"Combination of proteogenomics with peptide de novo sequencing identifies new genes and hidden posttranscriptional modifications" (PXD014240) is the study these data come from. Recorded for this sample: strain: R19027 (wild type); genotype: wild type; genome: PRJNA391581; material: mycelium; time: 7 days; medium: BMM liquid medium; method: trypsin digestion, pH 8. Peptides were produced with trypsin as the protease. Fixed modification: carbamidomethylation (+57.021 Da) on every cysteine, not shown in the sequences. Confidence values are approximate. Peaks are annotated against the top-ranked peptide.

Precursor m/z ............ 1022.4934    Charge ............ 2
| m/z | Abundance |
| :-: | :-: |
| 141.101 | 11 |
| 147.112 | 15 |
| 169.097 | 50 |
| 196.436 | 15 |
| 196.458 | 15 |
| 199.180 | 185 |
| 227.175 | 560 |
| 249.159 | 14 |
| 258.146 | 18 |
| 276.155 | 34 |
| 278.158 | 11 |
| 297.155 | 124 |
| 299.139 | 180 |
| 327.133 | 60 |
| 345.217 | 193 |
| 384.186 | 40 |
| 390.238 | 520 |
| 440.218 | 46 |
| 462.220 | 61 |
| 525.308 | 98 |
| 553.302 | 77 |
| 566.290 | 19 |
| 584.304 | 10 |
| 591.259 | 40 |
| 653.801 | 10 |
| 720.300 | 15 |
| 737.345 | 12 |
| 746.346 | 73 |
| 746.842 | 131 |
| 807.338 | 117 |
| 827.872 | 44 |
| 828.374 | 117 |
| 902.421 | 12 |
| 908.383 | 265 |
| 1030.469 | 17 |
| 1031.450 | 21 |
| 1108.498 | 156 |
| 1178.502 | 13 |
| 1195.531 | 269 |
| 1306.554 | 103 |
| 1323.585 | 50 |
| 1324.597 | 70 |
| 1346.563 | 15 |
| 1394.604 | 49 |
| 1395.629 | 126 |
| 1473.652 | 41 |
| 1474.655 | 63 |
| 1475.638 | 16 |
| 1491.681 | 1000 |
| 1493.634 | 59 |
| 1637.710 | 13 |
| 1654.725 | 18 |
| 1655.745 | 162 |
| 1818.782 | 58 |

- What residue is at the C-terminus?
  Lysine (K).

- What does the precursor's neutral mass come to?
  A neutral mass of 2042.972 Da follows from (m/z − 1.00728) × 2.

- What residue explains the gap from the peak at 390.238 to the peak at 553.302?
  The separation is 163.064, consistent with tyrosine (Y) at residue mass 163.063.

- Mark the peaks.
  141.101 int PA-28 | 147.112 y1 | 169.097 int PA | 199.180 a2 | 227.175 b2 | 258.146 y2-18 | 276.155 y2 | 297.155 int PAQ | 299.139 int YY-28 | 327.133 int YY | 384.186 int PAQS | 390.238 b3 | 440.218 int LYY | 462.220 y4 | 525.308 a4 | 553.302 b4 | 584.304 int PAQSSI | 591.259 y5 | 720.300 y6 | 737.345 y14-18^2 | 746.346 y14^2 | 746.842 y14^2+i | 807.338 y7 | 827.872 y15^2 | 908.383 y8 | 1108.498 y10 | 1178.502 y11-17 | 1195.531 y11 | 1306.554 y12-17 | 1323.585 y12 | 1324.597 y12+i | 1394.604 y13 | 1473.652 y14-18 | 1474.655 y14-17 | 1491.681 y14 | 1637.710 y15-17 | 1654.725 y15

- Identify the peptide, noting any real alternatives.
  #1 LLYYPAQSSITSEEGEEK, probability 99%

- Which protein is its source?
  Fe2OG dioxygenase domain-containing protein (SMACR_04050, A0A8S8ZRS4), residues 176 to 193.

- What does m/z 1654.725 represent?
  m/z 1654.725 corresponds to y15, i.e. the last 15 residues (YPAQSSITSEEGEEK), charge 1+.